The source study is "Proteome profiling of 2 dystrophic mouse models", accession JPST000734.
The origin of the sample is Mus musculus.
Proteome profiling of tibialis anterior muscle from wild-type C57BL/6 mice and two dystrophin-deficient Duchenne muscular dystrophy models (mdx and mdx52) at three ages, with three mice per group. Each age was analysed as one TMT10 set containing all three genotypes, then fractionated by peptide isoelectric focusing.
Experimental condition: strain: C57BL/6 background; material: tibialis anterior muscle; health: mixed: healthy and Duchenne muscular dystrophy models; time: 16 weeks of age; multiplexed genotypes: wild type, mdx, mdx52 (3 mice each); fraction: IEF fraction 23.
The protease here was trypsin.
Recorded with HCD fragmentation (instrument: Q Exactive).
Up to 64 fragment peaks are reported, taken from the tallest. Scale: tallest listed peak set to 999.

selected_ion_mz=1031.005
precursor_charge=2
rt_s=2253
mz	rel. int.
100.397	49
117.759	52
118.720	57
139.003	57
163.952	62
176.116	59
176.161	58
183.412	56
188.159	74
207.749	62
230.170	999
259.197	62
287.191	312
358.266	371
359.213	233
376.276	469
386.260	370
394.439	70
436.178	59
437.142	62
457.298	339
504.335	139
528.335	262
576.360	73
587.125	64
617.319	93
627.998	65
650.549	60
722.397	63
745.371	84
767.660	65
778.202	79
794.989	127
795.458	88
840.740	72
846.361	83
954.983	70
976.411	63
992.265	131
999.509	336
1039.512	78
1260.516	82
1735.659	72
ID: (tmt)-GVAAM(ox)TMDEDYQQK(tmt) (confidence 0.55); else (tmt)-GVAAMTM(ox)DEDYQQK(tmt) (confidence 0.45)
The fragments leave the site open.
Protein's organism: Mus musculus
Observed mass: 2059.995 Da
Peak assignments for the first candidate: [(376.276, "y1+"), (504.335, "y2+"), (795.458, "y4+"), (287.191, "b1+"), (386.260, "b2+"), (457.298, "b3+"), (528.335, "b4+"), (259.197, "a1+"), (358.266, "a2+"), (230.170, "cleaved tag")]